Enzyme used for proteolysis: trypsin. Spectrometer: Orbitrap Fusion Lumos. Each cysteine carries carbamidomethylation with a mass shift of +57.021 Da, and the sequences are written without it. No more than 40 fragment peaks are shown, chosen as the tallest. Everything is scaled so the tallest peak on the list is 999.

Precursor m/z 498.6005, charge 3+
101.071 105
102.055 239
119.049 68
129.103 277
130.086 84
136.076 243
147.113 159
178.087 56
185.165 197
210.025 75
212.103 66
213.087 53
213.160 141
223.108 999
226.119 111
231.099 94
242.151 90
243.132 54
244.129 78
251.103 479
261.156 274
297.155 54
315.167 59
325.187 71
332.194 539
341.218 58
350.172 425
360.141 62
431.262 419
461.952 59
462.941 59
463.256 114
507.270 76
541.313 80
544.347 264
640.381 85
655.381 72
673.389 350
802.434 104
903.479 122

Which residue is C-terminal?
Lysine, written K.

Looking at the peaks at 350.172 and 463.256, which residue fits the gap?
Observed 113.084, residue mass 113.084, matched to leucine or isoleucine (L/I).

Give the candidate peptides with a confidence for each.
- SYVLQTEELVANK (0.99)

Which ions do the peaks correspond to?
101.071 Imm-Q, 102.055 Imm-E, 129.103 y1-H2O, 130.086 y1-NH3, 136.076 Imm-Y, 147.113 y1, 185.165 int(VL-CO), 213.087 int(TE-H2O), 213.160 int(VL), 223.108 a2, 231.099 int(TE), 242.151 int(LQ), 244.129 y2-NH3, 251.103 b2, 261.156 y2, 315.167 y3-NH3, 332.194 y3, 341.218 int(VLQ), 350.172 b3, 360.141 int(TEE), 431.262 y4, 463.256 b4, 507.270 y9-H2O^2+, 544.347 y5, 655.381 y6-H2O, 673.389 y6, 802.434 y7, 903.479 y8

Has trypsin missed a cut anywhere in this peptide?
It has none.

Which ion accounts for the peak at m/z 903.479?
At m/z 903.479 the ion is y8, which denotes the last 8 residues (TEELVANK), charge 1+.